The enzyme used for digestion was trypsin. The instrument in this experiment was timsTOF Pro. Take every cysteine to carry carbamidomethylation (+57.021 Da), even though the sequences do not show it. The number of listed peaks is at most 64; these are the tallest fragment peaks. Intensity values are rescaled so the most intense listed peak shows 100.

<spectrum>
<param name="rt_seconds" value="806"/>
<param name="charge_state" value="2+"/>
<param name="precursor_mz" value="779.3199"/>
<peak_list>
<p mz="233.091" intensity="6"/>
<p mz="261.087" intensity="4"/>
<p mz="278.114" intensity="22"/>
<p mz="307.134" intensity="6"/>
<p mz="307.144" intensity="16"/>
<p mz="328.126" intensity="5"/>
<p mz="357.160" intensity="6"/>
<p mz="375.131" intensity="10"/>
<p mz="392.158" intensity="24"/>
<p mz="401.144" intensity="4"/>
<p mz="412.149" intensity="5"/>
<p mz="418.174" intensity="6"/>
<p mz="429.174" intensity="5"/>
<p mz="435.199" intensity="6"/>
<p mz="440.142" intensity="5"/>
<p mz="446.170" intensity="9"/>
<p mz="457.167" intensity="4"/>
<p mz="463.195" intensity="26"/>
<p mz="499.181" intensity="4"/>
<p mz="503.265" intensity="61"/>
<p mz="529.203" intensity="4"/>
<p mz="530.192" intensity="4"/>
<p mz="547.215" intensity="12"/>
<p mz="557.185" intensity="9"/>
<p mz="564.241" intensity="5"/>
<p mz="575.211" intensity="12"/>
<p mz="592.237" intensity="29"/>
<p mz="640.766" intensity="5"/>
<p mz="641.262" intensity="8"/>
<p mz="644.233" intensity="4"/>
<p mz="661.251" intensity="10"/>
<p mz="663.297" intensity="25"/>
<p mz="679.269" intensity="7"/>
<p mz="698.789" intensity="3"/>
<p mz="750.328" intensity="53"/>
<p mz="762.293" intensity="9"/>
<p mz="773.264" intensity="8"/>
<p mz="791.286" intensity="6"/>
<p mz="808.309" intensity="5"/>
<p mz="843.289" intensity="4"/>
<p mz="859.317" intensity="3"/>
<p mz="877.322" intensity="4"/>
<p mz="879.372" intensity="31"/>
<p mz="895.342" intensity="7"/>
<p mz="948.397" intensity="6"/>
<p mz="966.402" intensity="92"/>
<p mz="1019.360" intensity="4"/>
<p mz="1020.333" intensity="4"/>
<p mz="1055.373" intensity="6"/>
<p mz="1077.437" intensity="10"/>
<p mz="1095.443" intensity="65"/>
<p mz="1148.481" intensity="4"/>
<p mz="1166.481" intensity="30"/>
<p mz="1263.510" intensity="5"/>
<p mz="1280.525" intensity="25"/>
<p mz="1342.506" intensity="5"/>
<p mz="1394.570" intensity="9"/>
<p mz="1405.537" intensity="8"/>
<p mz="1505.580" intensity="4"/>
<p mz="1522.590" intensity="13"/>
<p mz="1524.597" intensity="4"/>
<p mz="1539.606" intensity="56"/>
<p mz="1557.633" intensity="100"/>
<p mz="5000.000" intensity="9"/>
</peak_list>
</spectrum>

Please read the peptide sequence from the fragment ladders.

The precursor at m/z 779.3199 with charge 2+ has a neutral mass of 1556.625 Da.

y series, reading in from the C-terminus, initial value water plus a proton (19.018):
y2 307.144: +288.126 = a mass that would fit C(+57.02) + K
y4 503.265: +196.121 = a mass that would fit P + V
y5 663.297: +160.032 = C(+57.02)
y6 750.328: +87.031 = S
y7 879.372: +129.044 = E
y8 966.402: +87.030 = S
y9 1095.443: +129.041 = E
y10 1166.481: +71.038 = A
y11 1280.525: +114.044 = N
y12 1394.570: +114.045 = N
Subtracting the last y ion from MH+: 163.06 = Y

b series | from N-terminus | start H+ (1.007):
b2 278.114: +277.107 = a mass that would fit N + Y
b3 392.158: +114.044 = N
b4 463.195: +71.037 = A
b5 592.237: +129.042 = E
b6 679.269: +87.032 = S
b7 808.309: +129.040 = E
b8 895.342: +87.033 = S
b9 1055.373: +160.031 = C(+57.02)

These steps get as far as YNNAESESC(196.121 Da)(288.126 Da), leaving the gaps open.

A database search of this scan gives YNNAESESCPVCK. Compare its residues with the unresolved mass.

Gap 196.121 -> PV (196.121)
Gap 288.126 -> C(cam)K (288.126)
Calculated mass 1556.624 Da; observed 1556.625 Da.

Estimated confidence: confident
Peak assignments:
  1557.633 precursor
  966.402 y(8)
  1095.443 y(9)
  503.265 y(4)
  750.328 y(6)
  879.372 y(7)
  1166.481 y(10)
  592.237 b(5)
  463.195 b(4)
  1280.525 y(11)
  663.297 y(5)
  392.158 b(3)
  278.114 b(2)
  307.144 y(2)
  575.211 b(5)-NH3
  375.131 b(3)-NH3
  1077.437 y(9)-H2O
  446.170 b(4)-NH3
  1394.570 y(12)
  641.262 y(11)^2+ isotope
  679.269 b(6)
  895.342 b(8)
  435.199 a(4)
  1055.373 b(9)
  791.286 b(7)-NH3
  357.160 internal-CPV
  948.397 y(8)-H2O
  564.241 a(5)
  640.766 y(11)^2+
  429.174 internal-NNAE
  808.309 b(7)
  261.087 b(2)-NH3
  1148.481 y(10)-H2O